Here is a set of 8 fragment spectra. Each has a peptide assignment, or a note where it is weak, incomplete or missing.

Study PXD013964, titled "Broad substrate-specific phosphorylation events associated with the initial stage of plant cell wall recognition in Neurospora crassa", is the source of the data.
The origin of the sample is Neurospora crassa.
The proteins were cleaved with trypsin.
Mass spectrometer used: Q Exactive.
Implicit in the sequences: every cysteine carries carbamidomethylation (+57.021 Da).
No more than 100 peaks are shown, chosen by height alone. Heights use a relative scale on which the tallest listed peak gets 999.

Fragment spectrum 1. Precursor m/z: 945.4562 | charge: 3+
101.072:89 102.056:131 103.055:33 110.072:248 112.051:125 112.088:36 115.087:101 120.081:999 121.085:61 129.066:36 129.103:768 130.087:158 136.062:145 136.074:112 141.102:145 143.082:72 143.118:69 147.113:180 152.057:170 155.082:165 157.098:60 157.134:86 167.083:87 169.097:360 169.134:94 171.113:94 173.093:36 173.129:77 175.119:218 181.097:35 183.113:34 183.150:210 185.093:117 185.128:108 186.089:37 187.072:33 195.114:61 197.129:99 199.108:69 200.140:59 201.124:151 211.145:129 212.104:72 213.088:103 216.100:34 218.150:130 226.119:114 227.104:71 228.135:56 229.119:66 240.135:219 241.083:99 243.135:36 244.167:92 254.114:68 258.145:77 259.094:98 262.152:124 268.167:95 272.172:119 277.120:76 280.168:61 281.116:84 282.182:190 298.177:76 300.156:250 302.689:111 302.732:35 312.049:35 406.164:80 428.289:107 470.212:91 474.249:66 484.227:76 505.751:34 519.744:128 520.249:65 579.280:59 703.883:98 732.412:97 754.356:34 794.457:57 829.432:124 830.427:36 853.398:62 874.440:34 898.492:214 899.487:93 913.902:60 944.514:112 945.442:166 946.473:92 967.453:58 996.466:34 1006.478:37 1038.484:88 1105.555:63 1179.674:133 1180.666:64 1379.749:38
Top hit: VPAHS[Phospho]PLANAFEELPALPS[Phospho]PHTLHK via the M+1 peak, 80%
Neutral mass: 2833.347 Da (M+1 peak)
Fragment ions: 120.081 [F immonium], 129.103 [y1-18], 110.072 [H immonium], 898.492 [y8-98], 282.182 [internal PLA], 147.113 [y1], 130.087 [y1-17], 1179.674 [y11-98], 102.056 [E immonium], 519.744 [b10^2], 197.129 [b2], 732.412 [y6], 268.167 [b3], 169.134 [a2], 1038.484 [b10], 406.164 [internal FEE], 484.227 [b9^2], 474.249 [b5-98], 520.249 [b10^2 13C], 853.398 [b8], 121.085 [F immonium 13C], 967.453 [b9], 996.466 [y8]

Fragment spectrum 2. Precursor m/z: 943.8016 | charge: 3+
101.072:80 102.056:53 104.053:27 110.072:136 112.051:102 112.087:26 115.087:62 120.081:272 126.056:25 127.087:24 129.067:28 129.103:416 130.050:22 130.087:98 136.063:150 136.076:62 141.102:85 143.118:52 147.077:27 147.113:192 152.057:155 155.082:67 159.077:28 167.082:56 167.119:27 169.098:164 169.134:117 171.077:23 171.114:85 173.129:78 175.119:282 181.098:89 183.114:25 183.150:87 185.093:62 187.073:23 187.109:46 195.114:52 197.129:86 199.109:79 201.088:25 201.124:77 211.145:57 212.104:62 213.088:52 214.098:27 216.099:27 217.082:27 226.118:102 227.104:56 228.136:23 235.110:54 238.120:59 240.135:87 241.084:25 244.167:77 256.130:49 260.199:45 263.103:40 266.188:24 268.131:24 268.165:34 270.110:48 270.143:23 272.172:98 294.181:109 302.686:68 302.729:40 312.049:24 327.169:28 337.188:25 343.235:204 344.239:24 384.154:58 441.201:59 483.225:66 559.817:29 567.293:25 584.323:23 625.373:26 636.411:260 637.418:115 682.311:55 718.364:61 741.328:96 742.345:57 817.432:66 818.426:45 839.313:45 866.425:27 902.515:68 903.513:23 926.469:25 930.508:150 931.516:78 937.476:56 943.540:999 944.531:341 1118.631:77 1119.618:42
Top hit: FSRPTEVLPT[Phospho]LSEGDPGDNVPPVPVK via the M+2 peak, 45% or FSRPTEVLPTLS[Phospho]EGDPGDNVPPVPVK via the M+2 peak, 45%
Positional isomers that this scan does not fully resolve.
Protein: Chitin synthase regulator 3 (NCU02351, V5IML5)
Protein's organism: Neurospora crassa
Neutral mass: 2828.383 Da (M+2 peak)
Fragment ions, taking the likeliest candidate: 129.103 [y1-18], 120.081 [F immonium], 636.411 [y6], 343.235 [y3], 147.113 [y1], 930.508 [b8], 637.418 [y6 13C], 294.181 [internal VPP], 130.087 [y1-17], 931.516 [b8 13C], 1118.631 [y11], 902.515 [a8], 817.432 [b7], 483.225 [internal PGDNV], 718.364 [b6], 384.154 [internal PGDN], 937.476 [parent-17^3], 235.110 [b2], 102.056 [E immonium], 270.110 [internal GDP], 559.817 [y11^2], 112.087 [R-17 immonium], 344.239 [y3 13C], 903.513 [a8 13C]

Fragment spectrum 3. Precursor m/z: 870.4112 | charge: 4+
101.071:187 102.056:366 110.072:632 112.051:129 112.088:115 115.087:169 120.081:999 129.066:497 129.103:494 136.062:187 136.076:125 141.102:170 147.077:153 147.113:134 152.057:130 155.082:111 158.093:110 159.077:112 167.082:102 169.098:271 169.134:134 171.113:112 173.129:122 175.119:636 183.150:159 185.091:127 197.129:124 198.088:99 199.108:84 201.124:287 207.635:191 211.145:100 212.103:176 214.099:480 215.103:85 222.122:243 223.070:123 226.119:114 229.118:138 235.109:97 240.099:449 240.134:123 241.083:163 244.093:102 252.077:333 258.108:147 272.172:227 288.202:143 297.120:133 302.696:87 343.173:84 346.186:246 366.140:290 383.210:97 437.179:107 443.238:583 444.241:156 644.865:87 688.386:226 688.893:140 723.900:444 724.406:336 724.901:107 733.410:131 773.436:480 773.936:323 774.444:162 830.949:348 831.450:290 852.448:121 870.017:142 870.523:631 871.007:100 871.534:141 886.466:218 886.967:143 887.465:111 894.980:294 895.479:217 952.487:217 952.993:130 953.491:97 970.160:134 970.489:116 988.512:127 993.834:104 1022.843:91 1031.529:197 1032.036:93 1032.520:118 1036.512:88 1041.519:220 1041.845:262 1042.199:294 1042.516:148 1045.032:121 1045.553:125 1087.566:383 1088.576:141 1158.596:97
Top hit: EQGSAS[Phospho]SRPTTSFSADQDVASSATTLIEELRR via the M+1 peak, 25% or EQGSASS[Phospho]RPTTSFSADQDVASSATTLIEELRR via the M+1 peak, 20% or EQGS[Phospho]ASSRPTTSFSADQDVASSATTLIEELRR via the M+1 peak, 10% or EQGSASSRPTTS[Phospho]FSADQDVASSATTLIEELRR via the M+1 peak, 10%
Positional isomers that this scan does not fully resolve.
Neutral mass: 3477.616 Da (M+1 peak)
Fragment ions, taking the likeliest candidate: 120.081 [F immonium], 175.119 [y1], 773.436 [y14^2], 240.099 [b2-18], 723.900 [y13^2], 102.056 [a1], 830.949 [y15^2], 724.406 [y13^2 13C], 773.936 [y14^2 13C], 894.980 [y16^2], 831.450 [y15^2 13C], 688.386 [y12^2], 886.466 [y16-17^2], 895.479 [y16^2 13C], 952.487 [y17^2], 1031.529 [y19^2], 101.071 [Q immonium], 241.083 [b2-17], 774.444 [y14^2 13C2], 258.108 [b2], 886.967 [y16-17^2 13C], 688.893 [y12^2 13C], 297.120 [b3-18], 952.993 [y17^2 13C], 112.088 [R-17 immonium], 887.465 [y16-17^2 13C2], 158.093 [y1-17], 724.901 [y13^2 13C2], 953.491 [y17^2 13C2], 1032.036 [y19^2 13C], 644.865 [y11^2]

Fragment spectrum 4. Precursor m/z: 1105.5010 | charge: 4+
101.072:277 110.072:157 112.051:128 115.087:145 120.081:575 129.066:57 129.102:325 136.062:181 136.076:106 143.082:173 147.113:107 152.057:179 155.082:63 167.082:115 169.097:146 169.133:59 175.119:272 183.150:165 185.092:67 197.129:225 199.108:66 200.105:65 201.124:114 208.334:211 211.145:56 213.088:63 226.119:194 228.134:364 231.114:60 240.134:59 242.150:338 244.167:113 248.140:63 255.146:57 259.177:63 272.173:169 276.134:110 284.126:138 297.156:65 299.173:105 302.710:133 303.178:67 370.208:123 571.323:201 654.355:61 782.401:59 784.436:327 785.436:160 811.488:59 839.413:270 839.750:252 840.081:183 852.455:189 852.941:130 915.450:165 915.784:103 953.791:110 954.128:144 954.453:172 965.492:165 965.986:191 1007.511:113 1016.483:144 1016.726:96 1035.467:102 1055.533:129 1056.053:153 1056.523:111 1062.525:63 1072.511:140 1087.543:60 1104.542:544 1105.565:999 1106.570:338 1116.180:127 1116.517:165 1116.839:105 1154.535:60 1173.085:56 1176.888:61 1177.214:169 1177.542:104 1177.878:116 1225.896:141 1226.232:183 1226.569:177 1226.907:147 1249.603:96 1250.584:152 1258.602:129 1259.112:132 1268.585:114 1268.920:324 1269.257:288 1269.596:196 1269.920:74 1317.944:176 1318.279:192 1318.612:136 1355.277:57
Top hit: AAVQFGAFS[Phospho]LNEEDDIDGDREEPETRPQPPQDSPVTQPR via the M+1 peak, 80% or AAVQFGAFS[Phospho]LN[Deamidated]EEDDIDGDREEPETRPQPPQDSPVTQPR, 10%
The 1 Da shift has two readings: isotope or deamidation.
Protein: RNA polymerase II degradation factor 1 (NCU07282, Q7S985)
Protein's organism: Neurospora crassa
Neutral mass: 4417.975 Da (M+1 peak)
Fragment ions, taking the likeliest candidate: 120.081 [F immonium], 242.150 [b3], 784.436 [y7], 101.072 [Q immonium], 175.119 [y1], 839.413 [y22^3], 839.750 [y22^3 13C], 965.986 [y17^2 13C], 852.455 [y15^2], 840.081 [y22^3 13C2], 143.082 [b2], 272.173 [y2], 965.492 [y17^2], 1116.517 [y29^3 13C], 915.450 [y24^3], 785.436 [y7 13C], 115.087 [a2], 954.128 [y25^3 13C], 1259.112 [y22^2 13C], 1258.602 [y22^2], 1116.180 [y29^3], 370.208 [b4], 276.134 [internal FGA], 953.791 [y25^3], 299.173 [internal AVQ], 915.784 [y24^3 13C], 1249.603 [y22-18^2], 255.146 [y2-17]

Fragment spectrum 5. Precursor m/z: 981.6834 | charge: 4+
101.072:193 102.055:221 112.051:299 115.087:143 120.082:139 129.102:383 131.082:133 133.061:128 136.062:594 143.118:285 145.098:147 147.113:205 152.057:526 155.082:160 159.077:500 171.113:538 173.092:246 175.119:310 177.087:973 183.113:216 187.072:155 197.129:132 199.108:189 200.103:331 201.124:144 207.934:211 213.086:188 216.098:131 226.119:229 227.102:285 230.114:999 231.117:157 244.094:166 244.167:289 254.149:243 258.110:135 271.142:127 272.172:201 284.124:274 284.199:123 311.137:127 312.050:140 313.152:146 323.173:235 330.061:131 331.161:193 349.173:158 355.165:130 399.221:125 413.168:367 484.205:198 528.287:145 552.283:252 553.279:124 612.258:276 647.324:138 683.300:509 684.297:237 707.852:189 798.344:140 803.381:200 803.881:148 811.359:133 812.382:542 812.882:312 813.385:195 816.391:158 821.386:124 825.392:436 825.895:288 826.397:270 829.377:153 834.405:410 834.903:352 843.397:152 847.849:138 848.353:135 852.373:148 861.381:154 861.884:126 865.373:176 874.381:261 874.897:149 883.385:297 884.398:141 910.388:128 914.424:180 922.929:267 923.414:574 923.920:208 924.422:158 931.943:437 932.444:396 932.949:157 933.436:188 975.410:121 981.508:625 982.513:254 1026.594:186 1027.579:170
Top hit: VAIDS[Phospho]PDKTDEEANEPEGEAQAPTNGTTEQAGAAVTASA via the M+1 peak, 45% or VAIDSPDKT[Phospho]DEEANEPEGEAQAPTNGTTEQAGAAVTASA via the M+1 peak, 10%
Positional isomers that this scan does not fully resolve.
Neutral mass: 3922.704 Da (M+1 peak)
Fragment ions, taking the likeliest candidate: 230.114 [y3-18], 177.087 [y2], 171.113 [b2], 159.077 [y2-18], 143.118 [a2], 102.055 [E immonium], 101.072 [Q immonium], 331.161 [y4-18], 349.173 [y4], 231.117 [y3-18 13C], 847.849 [b15^2], 647.324 [y8], 848.353 [b15^2 13C], 399.221 [b4], 284.199 [b3]

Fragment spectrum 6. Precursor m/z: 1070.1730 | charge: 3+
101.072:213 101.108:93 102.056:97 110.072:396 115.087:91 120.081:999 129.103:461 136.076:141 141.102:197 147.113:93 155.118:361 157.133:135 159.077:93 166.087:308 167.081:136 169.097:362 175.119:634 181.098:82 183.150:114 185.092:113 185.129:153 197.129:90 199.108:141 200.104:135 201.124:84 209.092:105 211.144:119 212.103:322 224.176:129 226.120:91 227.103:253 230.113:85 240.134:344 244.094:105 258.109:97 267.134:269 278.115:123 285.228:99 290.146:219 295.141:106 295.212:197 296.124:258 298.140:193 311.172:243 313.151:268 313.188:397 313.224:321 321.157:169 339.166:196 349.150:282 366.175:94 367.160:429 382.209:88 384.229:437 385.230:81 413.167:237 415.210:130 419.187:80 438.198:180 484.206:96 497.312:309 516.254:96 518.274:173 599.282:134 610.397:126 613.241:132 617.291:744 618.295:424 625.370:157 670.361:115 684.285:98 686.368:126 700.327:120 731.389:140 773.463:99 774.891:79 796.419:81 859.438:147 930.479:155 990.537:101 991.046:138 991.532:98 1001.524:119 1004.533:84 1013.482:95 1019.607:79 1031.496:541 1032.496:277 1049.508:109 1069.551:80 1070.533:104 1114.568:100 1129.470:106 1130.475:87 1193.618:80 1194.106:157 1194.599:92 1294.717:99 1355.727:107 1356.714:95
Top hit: KLAPNTPPSLFQPAPSHIT[Phospho]PPHT[Phospho]PTEDR via the M+2 peak, 85%
Protein: Trehalose phosphate synthase (NCU00793, Q7SFT8)
Protein's organism: Neurospora crassa
Neutral mass: 3207.497 Da (M+2 peak)
Fragment ions: 120.081 [F immonium], 617.291 [y5], 175.119 [y1], 1031.496 [y9-98], 618.295 [y5 13C], 313.188 [b6^2], 110.072 [H immonium], 313.224 [b3], 1032.496 [y9-98 13C], 313.151 [internal PNT], 290.146 [y2], 101.072 [Q immonium], 295.212 [b3-18], 625.370 [b6], 991.046 [b19-98^2 13C], 599.282 [y5-18], 224.176 [b2-18], 700.327 [y6-98], 670.361 [internal PPSLFQ], 1129.470 [y9], 295.141 [internal PNT-18], 990.537 [b19-98^2], 285.228 [a3], 1294.717 [b12], 102.056 [E immonium], 516.254 [y9-98^2], 101.108 [a1], 197.129 [b4-17^2], 1130.475 [y9 13C], 419.187 [y3]

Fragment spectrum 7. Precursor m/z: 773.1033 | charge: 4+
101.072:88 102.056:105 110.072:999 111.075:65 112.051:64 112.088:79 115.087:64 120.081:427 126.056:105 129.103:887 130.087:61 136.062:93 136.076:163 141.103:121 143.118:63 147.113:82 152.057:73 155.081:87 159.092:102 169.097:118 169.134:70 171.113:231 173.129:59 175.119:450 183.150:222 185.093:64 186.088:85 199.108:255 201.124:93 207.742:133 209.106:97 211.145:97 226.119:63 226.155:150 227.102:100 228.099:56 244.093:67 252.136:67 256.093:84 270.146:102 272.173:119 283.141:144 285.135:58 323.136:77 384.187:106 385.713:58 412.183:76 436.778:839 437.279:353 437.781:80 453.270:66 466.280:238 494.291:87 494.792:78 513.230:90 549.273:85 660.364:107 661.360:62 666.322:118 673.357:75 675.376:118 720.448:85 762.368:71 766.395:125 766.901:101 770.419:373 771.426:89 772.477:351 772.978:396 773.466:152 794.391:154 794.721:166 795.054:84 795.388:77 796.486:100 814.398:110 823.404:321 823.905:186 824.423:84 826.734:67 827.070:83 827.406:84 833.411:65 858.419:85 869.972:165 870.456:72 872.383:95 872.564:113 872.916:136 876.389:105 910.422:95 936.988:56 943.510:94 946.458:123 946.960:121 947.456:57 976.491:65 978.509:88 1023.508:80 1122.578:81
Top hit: TPANEPPPSHAPEHNS[Phospho]DQDDPLALFRR via the M+1 peak, 90%
Protein: Rad60/SUMO-like domain-containing protein (NCU07957, Q7S928)
Protein's organism: Neurospora crassa
Neutral mass: 3088.384 Da (M+1 peak)
Fragment ions: 110.072 [H immonium], 436.778 [y7^2], 175.119 [y1], 120.081 [F immonium], 437.279 [y7^2 13C], 199.108 [b2], 171.113 [a2], 283.141 [internal PAN], 946.458 [y16-98^2], 946.960 [y16-98^2 13C], 384.187 [b4], 102.056 [E immonium], 270.146 [b3], 513.230 [b5], 101.072 [Q immonium], 494.291 [y8^2], 437.781 [y7^2 13C2], 112.088 [R-17 immonium], 494.792 [y8^2 13C], 412.183 [internal PANE], 252.136 [b3-18], 111.075 [H immonium 13C], 833.411 [y14-98^2], 947.456 [y16-98^2 13C2]

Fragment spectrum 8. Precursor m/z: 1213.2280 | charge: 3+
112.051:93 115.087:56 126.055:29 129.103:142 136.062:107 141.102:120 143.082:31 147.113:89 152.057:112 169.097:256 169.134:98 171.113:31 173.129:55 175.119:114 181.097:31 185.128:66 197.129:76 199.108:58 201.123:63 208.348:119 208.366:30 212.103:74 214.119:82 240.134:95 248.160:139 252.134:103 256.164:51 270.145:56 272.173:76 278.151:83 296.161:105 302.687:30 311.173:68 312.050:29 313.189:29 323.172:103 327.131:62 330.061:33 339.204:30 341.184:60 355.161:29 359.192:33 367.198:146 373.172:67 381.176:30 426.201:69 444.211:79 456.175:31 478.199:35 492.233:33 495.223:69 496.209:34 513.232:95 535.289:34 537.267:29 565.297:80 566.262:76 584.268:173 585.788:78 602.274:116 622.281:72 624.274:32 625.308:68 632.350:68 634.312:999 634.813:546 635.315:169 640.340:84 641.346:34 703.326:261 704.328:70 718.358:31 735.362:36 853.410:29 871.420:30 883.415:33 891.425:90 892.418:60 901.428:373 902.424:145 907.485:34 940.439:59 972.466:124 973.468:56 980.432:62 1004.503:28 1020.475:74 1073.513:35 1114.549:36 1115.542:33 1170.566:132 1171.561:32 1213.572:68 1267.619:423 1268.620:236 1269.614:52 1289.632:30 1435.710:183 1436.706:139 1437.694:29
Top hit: SLGDASAPATSPTPDSGS[Phospho]PVIAAAPAPPTAPTPNDETK via the M+1 peak, 65% or SLGDASAPATSPTPDS[Phospho]GSPVIAAAPAPPTAPTPNDETK via the M+1 peak, 10% or SLGDASAPATS[Phospho]PTPDSGSPVIAAAPAPPTAPTPNDETK via the M+1 peak, 10%
Positional isomers that this scan does not fully resolve.
Protein: Rho GTPase activator (NCU00553, Q7SF96)
Protein's organism: Neurospora crassa
Neutral mass: 3636.662 Da (M+1 peak)
Fragment ions, taking the likeliest candidate: 634.312 [y12^2], 634.813 [y12^2 13C], 1267.619 [y12], 901.428 [y8], 703.326 [y6], 169.097 [internal AP], 1268.620 [y12 13C], 1435.710 [y14], 584.268 [b7-18], 635.315 [y12^2 13C2], 367.198 [internal APPT], 902.424 [y8 13C], 129.103 [y1-18], 248.160 [y2], 1436.706 [y14 13C], 1170.566 [y11], 972.466 [y9], 141.102 [internal AP-28], 602.274 [b7], 296.161 [internal PTP], 252.134 [internal PAT-18], 169.134 [internal PV-28], 240.134 [b3-18], 513.232 [b6-18], 147.113 [y1], 278.151 [internal PTP-18], 214.119 [internal AAA], 565.297 [internal PPTAPT], 444.211 [b5], 585.788 [y11^2], 197.129 [internal PV], 212.103 [internal PN], 704.328 [y6 13C], 426.201 [b5-18], 625.308 [y12-18^2], 311.173 [internal AAAP], 373.172 [b4], 185.128 [internal IA], 201.123 [b2], 327.131 [internal PND], 341.184 [internal APAT], 940.439 [b11-18], 199.108 [internal PT], 115.087 [internal AA-28], 973.468 [y9 13C], 270.145 [internal PAT], 173.129 [a2], 1269.614 [y12 13C2], 256.164 [internal IAA], 1073.513 [y10], 535.289 [internal PAPPTA], 883.415 [y8-18], 492.233 [y4], 359.192 [y3-18], 1171.561 [y11 13C], 143.082 [internal AA], 718.358 [y14^2], 456.175 [internal PNDE], 171.113 [internal LG], 181.097 [internal PT-18], 871.420 [b10], 853.410 [b10-18], 355.161 [b4-18]